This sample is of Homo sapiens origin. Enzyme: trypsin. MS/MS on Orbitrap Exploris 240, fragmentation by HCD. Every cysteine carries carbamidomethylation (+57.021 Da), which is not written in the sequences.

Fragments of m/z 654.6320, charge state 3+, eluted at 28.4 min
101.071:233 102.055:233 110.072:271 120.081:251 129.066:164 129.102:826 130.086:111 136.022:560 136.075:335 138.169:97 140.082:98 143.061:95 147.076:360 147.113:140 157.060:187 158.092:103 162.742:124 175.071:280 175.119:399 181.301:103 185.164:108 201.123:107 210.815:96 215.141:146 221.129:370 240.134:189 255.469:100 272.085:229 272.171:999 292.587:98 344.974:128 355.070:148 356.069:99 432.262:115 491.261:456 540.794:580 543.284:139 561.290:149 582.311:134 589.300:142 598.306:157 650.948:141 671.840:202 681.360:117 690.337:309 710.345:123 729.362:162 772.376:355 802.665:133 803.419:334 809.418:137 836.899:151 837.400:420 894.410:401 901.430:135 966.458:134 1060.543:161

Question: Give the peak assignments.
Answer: 175.119 y(1) +R; 272.171 y(2) +P; 491.261 y(8)++; 540.794 y(9)++ +V; 598.306 y(10)++ +D; 671.840 y(11)++ +F; 772.376 y(13)++ +SN; 836.899 y(14)++ +E; 894.410 y(15)++ +D; 175.071 b(2) +SS; 158.092 y(1)-NH3; 589.300 y(10)-H2O++; 157.060 b(2)-H2O; 272.085 b(3)-H2O; 147.076 a(2); 710.345 internal PPRETE; 102.055 immonium E; 120.081 immonium F

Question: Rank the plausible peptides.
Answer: SSDESNFDVPPRETEPR [99%]

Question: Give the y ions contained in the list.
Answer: y1, y2, y8, y9, y10, y11, y13, y14 and y15.

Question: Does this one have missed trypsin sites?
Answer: No cut occurred after R12, so the count is 1.

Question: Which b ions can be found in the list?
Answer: b2.

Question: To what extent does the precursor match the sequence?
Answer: Calculated m/z 654.6327 implies an error of -1.1 ppm.